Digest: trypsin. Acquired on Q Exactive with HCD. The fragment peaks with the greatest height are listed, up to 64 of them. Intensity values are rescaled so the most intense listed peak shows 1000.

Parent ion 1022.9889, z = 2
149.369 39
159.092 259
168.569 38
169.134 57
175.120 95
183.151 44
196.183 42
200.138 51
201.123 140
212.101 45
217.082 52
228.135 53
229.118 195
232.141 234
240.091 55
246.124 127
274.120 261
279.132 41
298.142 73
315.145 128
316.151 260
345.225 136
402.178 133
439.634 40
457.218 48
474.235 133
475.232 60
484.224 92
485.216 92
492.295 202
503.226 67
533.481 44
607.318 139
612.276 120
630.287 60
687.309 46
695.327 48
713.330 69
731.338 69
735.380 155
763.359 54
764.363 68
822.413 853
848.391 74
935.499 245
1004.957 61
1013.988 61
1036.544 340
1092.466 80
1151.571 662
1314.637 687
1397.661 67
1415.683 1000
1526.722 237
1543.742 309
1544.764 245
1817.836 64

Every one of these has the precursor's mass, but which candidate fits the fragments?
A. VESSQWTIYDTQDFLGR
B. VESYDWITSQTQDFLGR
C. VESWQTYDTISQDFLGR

Best fit: C
Count the b and y ions that match: 8 for A, 8 for B and 17 for C.

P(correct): 0.99
Fragment matches: y12 (1415.683), y7 (822.413), y11 (1314.637), y10 (1151.571), y9 (1036.544), y13 (1543.742), SW internal (274.120), b3 (316.151), imm. W (159.092), y8 (935.499), y13-NH3 (1526.722), y2 (232.141), y4 (492.295), b2 (229.118), y6 (735.380), a2 (201.123), y5 (607.318), y3 (345.225), SWQ internal (402.178), WQ internal (315.145), SW-CO internal (246.124), b5-H2O (612.276), y1 (175.120), b4-H2O (484.224), b9-H2O (1092.466), b3-H2O (298.142), b6 (731.338), b6-H2O (713.330), SWQT internal (503.226), y12-H2O (1397.661), precursor-H2O++ (1013.988), b5 (630.287), ES internal (217.082)